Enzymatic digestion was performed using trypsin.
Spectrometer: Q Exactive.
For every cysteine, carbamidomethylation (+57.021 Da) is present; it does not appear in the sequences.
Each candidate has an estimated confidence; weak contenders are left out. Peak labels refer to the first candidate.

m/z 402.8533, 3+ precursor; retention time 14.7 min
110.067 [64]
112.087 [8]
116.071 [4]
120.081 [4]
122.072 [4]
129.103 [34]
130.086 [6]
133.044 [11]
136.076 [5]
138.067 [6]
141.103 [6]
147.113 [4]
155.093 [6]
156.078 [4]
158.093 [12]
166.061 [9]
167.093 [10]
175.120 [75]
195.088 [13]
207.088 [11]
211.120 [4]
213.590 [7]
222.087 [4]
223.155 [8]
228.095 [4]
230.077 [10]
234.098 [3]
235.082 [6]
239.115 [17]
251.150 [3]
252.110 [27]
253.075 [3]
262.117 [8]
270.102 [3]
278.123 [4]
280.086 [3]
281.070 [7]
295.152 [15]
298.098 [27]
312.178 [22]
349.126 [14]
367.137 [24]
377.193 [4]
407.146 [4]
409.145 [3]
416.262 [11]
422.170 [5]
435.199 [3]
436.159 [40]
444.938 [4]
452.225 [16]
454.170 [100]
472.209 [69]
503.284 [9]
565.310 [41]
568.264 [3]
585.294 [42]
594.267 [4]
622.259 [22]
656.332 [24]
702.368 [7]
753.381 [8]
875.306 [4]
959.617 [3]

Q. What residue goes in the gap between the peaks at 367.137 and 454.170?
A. Observed 87.033, residue mass 87.032, matched to serine (S).

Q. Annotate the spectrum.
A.
175.120 → y1 +R
312.178 → y2 +H
472.209 → y3 +C
585.294 → y4 +L
656.332 → y5 +A
753.381 → y6 +P
377.193 → y6(2+)
252.110 → b2 +HN
367.137 → b3 +D
454.170 → b4 +S
622.259 → b6 +PA
158.093 → y1-17
295.152 → y2-17
228.095 → y3-17(2+)
568.264 → y4-17
234.098 → b2-18
235.082 → b2-17
349.126 → b3-18
436.159 → b4-18
594.267 → a6
230.077 → int ND
270.102 → int CH-28
298.098 → int CH
112.087 → immonium R-17
133.044 → immonium C(cam)

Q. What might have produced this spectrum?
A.
#1 HNDSPALCHR	secure, 99%

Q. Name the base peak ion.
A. That peak, m/z 454.170, is b4: the first 4 residues (HNDS), charge 1+.